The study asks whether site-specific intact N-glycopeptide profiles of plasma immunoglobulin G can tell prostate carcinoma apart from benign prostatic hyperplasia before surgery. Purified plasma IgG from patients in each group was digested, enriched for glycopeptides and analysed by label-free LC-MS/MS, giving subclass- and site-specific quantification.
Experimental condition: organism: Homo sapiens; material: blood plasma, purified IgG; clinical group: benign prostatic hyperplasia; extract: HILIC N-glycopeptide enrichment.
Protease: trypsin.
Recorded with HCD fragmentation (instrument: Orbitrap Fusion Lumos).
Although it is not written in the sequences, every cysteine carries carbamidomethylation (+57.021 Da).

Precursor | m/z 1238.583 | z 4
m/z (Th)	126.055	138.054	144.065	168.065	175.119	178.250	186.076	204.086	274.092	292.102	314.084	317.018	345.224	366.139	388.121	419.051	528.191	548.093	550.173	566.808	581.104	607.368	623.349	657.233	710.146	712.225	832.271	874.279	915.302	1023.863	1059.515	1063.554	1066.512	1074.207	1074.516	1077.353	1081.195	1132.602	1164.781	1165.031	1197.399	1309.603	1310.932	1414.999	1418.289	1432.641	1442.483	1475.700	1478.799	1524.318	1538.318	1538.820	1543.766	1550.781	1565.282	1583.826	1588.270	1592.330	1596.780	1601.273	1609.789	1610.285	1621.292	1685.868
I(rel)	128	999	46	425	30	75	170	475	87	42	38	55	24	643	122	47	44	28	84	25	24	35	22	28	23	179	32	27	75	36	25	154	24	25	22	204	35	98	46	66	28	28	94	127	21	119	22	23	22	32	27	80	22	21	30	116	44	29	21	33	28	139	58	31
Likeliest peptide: unidentified
Neutral mass: 4950.303 Da